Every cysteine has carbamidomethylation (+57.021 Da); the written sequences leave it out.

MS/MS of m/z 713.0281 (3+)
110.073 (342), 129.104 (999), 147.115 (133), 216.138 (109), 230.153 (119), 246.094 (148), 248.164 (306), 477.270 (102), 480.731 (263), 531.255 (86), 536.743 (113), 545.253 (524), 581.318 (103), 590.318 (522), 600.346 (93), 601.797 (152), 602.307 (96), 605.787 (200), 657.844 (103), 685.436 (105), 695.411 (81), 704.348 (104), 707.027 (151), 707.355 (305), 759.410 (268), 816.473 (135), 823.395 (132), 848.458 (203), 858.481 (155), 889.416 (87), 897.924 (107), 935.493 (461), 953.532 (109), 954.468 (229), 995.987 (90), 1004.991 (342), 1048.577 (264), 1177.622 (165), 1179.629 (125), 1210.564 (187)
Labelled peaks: 147.115 (y1) | 248.164 (y2) | 848.458 (y8) | 935.493 (y9) | 1048.577 (y10) | 1177.622 (y11) | 657.844 (y12++) | 897.924 (y16++) | 954.468 (y17++) | 1004.991 (y18++) | 230.153 (b2) | 823.395 (b7) | 480.731 (b8++) | 545.253 (b9++) | 601.797 (b10++) | 995.987 (b18++) | 129.104 (y1-H2O) | 889.416 (y16-NH3++) | 536.743 (b9-NH3++) | 707.027 (precursor-H2O+++) | 707.355 (precursor-NH3+++) | 110.073 (imm(H))
Candidates:
  KTIDDSYHELSGTNNTITK, very high, 99%
Mods: none; Formula: C90H145N25O35; Calculated monoisotopic mass: 2136.0335 Da; Error: +13.5 ppm; Matched intensity: 67%; Backbone bonds with an ion: 10 of 18; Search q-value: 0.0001; Protein match: Cell envelope-related function transcriptional attenuator common domain-containing protein (CKN69_00300, A0A5F0MH90); Location: 53-71; Taxon: Carnobacterium divergens; Order not fixed by the main ion series: D4-Y7, G12-I17

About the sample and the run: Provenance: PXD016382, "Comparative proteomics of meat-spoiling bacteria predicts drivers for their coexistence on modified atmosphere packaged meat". Sample details: material: bacterial cells; medium: meat simulation medium; time: exponential growth phase. Protein cleavage by trypsin. Fragmentation by HCD; spectra measured on Q Exactive HF-X.